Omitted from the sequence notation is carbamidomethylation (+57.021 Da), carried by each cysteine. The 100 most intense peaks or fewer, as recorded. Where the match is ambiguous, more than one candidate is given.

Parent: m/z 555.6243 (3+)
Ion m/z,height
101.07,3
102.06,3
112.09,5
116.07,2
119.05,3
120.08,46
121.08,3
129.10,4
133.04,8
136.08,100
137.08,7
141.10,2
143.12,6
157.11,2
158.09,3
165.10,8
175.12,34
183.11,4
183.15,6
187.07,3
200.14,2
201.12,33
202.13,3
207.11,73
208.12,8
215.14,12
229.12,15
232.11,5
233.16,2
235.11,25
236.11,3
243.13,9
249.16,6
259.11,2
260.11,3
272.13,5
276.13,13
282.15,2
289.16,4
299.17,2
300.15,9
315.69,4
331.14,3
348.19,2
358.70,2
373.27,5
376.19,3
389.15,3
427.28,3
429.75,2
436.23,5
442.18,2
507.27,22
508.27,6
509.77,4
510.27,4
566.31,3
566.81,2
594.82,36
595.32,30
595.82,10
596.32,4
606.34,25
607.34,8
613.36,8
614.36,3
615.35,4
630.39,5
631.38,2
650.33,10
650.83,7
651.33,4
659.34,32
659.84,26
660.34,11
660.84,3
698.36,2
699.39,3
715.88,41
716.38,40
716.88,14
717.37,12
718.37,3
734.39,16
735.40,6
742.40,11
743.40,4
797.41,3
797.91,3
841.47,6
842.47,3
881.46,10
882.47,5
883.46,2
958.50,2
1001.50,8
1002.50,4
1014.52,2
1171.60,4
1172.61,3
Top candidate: AYLEGLCVEWLRR (confidence 99%)
Modified residues: only the fixed ones
Monoisotopic mass: 1663.8504 Da
Error: +0.4 ppm
Bond coverage: 9 of 12
Residues whose order the peaks leave open: V8-E9, W10-R12
Assigned peaks: 175.12 is y1, 630.39 is y4, 315.69 is y4(2+), 429.75 is y6(2+), 509.77 is y7(2+), 566.31 is y8(2+), 594.82 is y9(2+), 659.34 is y10(2+), 715.88 is y11(2+), 797.41 is y12(2+), 235.11 is b2, 348.19 is b3, 157.11 is y1-H2O, 158.09 is y1-NH3, 427.28 is y3-NH3, 613.36 is y4-NH3, 742.40 is y5-NH3, 841.47 is y6-NH3, 1001.50 is y7-NH3, 1171.60 is y9-NH3, 650.33 is y10-H2O(2+), 207.11 is a2, 187.07 is int(EG), 201.12 is int(VE-CO), 215.14 is int(LE-CO), 229.12 is int(VE), 232.11 is int(CV-CO), 243.13 is int(LE), 260.11 is int(CV), 282.15 is int(LEG-H2O), 300.15 is int(LEG), 389.15 is int(CVE), 102.06 is immonium E, 112.09 is immonium R-NH3, 133.04 is immonium C(cam), 136.08 is immonium Y, 137.08 is immonium Y isotope, 202.13 is int(VE-CO) isotope, 208.12 is a2 isotope, 236.11 is b2 isotope, 510.27 is y7(2+) isotope, 566.81 is y8(2+) isotope, 595.32 is y9(2+) isotope, 595.82 is y9(2+) 2nd isotope, 596.32 is y9(2+) 3rd isotope, 614.36 is y4-NH3 isotope, 650.83 is y10-H2O(2+) isotope, 651.33 is y10-H2O(2+) 2nd isotope, 659.84 is y10(2+) isotope, 660.34 is y10(2+) 2nd isotope, 660.84 is y10(2+) 3rd isotope, 716.38 is y11(2+) isotope, 716.88 is y11(2+) 2nd isotope, 743.40 is y5-NH3 isotope, 797.91 is y12(2+) isotope, 842.47 is y6-NH3 isotope, 1002.50 is y7-NH3 isotope, 1172.61 is y9-NH3 isotope

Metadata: Sampled organism(s): Homo sapiens. Recorded for this sample: material: peripheral blood mononuclear cells; treatment: untreated control; extract: cytoplasmic proteins; method: LC-MS/MS, Q Exactive. Dissociation method: HCD.